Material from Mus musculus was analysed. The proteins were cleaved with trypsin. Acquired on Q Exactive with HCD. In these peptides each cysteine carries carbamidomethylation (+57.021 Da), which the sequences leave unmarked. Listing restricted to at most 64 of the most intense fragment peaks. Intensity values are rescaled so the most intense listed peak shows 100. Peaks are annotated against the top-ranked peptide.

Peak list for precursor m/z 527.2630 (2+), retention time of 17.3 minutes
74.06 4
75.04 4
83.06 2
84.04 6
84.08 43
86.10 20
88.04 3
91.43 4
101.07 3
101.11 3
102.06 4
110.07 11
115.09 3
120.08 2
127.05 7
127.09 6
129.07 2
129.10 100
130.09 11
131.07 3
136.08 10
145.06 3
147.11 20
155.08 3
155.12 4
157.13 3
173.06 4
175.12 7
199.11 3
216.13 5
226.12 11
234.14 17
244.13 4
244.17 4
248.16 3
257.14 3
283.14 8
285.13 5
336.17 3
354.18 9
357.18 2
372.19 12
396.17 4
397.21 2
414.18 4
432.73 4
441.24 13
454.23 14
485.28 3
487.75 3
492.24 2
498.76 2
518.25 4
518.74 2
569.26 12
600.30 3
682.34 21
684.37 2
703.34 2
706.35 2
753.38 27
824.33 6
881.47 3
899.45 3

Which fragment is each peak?
84.08 [imm(K-NH3)]; 86.10 [imm(L/I)]; 88.04 [imm(D)]; 101.11 [imm(K)]; 129.10 [y1-H2O+]; 130.09 [y1-NH3+]; 136.08 [imm(Y)]; 145.06 [a2+]; 147.11 [y1+]; 173.06 [b2+]; 216.13 [y2-H2O+]; 234.14 [y2+]; 244.13 [DK internal]; 283.14 [b3-H2O+]; 285.13 [y5++]; 354.18 [b4-H2O+]; 357.18 [ALDG internal]; 372.19 [b4+]; 397.21 [y3+]; 432.73 [y8-NH3++]; 441.24 [y8++]; 454.23 [y4+]; 485.28 [b5+]; 498.76 [y9++]; 569.26 [y5+]; 600.30 [b6+]; 682.34 [y6+]; 753.38 [y7+]; 881.47 [y8+]

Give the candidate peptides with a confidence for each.
1) GDKALDGYSK | 0.99